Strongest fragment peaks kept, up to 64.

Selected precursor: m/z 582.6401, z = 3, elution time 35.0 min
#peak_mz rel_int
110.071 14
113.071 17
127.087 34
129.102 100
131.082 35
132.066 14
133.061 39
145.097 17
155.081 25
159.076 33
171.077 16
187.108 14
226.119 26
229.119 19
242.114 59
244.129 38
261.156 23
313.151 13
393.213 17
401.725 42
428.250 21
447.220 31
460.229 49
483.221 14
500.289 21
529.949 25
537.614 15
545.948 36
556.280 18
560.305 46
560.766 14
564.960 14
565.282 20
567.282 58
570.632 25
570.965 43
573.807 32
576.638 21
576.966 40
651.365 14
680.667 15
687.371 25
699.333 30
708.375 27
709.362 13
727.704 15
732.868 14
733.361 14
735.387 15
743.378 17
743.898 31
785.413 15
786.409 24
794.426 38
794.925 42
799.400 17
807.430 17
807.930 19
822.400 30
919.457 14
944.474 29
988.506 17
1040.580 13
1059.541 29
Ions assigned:
- y1 +N, 133.061
- y2 +K, 261.156
- y2++, 131.082
- y4 +AD, 447.220
- y5 +L, 560.305
- y7++ +NK, 401.725
- y9 +AD, 988.506
- y10 +A, 1059.541
- y13++ +DKI, 708.375
- y14++ +A, 743.898
- y15++ +T, 794.426
- y15+++, 529.949
- b2 +GT, 159.076
- b7, 687.371
- b10 +AAD, 944.474
- b15++, 743.378
- b16++ +K, 807.430
- y2-NH3, 244.129
- y7-NH3, 785.413
- y7-NH3++, 393.213
- y14-NH3++, 735.387
- b3-H2O, 242.114
- b4-H2O, 313.151
- precursor-H2O+++, 576.638
- precursor-NH3+++, 576.966
- ADKI internal, 428.250
- y15++ M+1, 794.925
- b16++ M+1, 807.930
Peptide matches:
1. GTTADKIAADNKLADKN (99%)
Elemental formula: C72H124N22O28
Theoretical neutral mass: 1744.8955 Da
Mass error: +1.7 ppm
Matched intensity: 48%
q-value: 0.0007
Order not shown by the fragments: G1-T2, D5-I7, A9-D10, N11-K12, A14-D15

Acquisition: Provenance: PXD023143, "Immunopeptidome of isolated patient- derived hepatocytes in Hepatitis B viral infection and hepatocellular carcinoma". Source organism: Homo sapiens. Recorded for this sample: extract: HLA-I bound peptides (immunoprecipitation). The peptides went into the measurement without being digested by a protease. Tandem mass spectra were obtained on Orbitrap Fusion Lumos by means of HCD fragmentation.